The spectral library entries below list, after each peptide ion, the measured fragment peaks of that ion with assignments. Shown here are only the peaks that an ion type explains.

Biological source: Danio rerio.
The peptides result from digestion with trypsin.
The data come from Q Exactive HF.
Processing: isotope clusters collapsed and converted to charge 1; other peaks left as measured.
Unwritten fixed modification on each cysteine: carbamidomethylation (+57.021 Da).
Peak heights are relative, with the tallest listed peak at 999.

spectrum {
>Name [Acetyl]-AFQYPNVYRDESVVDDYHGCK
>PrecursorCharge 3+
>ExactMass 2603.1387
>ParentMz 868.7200
#m/z (Th)	abundance	assignment
261.124	155	b2
276.135	357	internal-FQ
307.144	16	y2
364.166	85	y3
389.182	128	b3
501.226	45	y4
552.244	37	b4
664.286	112	y5
779.314	28	y6
871.881	17	y14(2+)
993.409	141	y8
2035.903	98	y17-17
2052.908	999	y17
2215.968	405	y18
}
Certainty: 0.99

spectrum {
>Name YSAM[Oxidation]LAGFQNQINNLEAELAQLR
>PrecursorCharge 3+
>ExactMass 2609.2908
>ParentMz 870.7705
#m/z (Th)	abundance	assignment
276.135	75	internal-AGF
304.128	87	b3-18
333.157	305	internal-GFQ
416.262	247	y3
469.179	91	b4
487.300	284	y4
589.300	78	b6-64
600.385	311	y5
635.294	76	b6-18
653.303	72	b6
729.424	339	y6
800.464	734	y7
911.494	80	y8-18
929.505	999	y8
1042.588	140	y9
1156.624	284	y10
1253.634	138	y11-17
1270.680	863	y11
1383.754	126	y12
}
Certainty: 0.99